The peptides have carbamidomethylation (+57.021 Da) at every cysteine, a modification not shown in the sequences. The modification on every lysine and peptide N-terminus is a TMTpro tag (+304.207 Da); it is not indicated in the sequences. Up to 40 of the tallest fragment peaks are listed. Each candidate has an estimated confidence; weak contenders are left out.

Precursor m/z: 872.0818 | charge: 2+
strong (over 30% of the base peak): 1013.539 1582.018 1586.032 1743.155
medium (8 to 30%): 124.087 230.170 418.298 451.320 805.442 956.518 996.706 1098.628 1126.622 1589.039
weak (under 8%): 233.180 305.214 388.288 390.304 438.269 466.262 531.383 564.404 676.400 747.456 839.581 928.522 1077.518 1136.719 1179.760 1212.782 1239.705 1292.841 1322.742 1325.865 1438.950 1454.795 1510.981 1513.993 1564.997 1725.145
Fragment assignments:
- 451.320: y1
- 564.404: y2
- 996.706: y3
- 1212.782: y5
- 1325.865: y6
- 418.298: b1
- 531.383: b2
- 747.456: b4
- 1179.760: b5
- 1292.841: b6
- 390.304: a1
- 1743.155: precursor
- 305.214: tag ion
Best candidate: LLTDKLK
Estimated probability: 0.50
Lower-ranked matches: ILTDKLK [0.50]
These differ only by I and L, which have the same mass.
Neutral mass: 1742.149 Da

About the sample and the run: Organism(s): Python bivittatus. Sample details: material: heart ventricle tissue; mixed: pooled feeding timepoints (TMT multiplex). Proteins were digested with trypsin. The instrument used was Q Exactive HF-X. Where isotope peaks gave a fragment's charge, it was converted to its singly charged m/z.